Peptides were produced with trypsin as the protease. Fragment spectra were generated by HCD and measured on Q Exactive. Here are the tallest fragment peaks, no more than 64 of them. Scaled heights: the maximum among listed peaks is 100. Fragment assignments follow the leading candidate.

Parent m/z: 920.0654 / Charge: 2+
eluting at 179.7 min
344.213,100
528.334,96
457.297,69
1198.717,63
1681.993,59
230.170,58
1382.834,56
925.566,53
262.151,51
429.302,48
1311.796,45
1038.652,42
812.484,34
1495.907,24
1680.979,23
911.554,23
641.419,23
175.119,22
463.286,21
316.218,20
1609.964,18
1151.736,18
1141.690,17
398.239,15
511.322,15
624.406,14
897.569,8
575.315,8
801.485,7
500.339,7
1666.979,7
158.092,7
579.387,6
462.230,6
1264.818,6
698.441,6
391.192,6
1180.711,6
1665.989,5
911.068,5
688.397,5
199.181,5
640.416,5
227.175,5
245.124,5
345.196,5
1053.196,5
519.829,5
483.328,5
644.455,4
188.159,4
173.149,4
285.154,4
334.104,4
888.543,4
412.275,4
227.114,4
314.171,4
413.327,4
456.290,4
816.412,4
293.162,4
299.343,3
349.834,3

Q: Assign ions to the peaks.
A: 175.119 y1 | 262.151 y2 | 391.192 y3 | 462.230 y4 | 575.315 y5 | 688.397 y6 | 801.485 y7 | 1141.690 y11 | 1198.717 y12 | 1311.796 y13 | 1382.834 y14 | 1495.907 y15 | 344.213 b1 | 457.297 b2 | 528.334 b3 | 641.419 b4 | 698.441 b5 | 812.484 b7 | 925.566 b8 | 1038.652 b9 | 1151.736 b10 | 1264.818 b11 | 158.092 y1-NH3 | 245.124 y2-NH3 | 1180.711 y12-H2O | 316.218 a1 | 429.302 a2 | 500.339 a3 | 897.569 a8 | 911.068 prec-H2O^2 | 911.554 prec-NH3^2 | 199.181 internal-LL-CO | 227.175 internal-LL | 285.154 internal-LGGG | 314.171 internal-LAE | 230.170 tag ion

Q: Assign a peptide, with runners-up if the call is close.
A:
#1 (+229.16)-NLALGGGLLLLLAESR 0.99

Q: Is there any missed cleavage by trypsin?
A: No site was missed.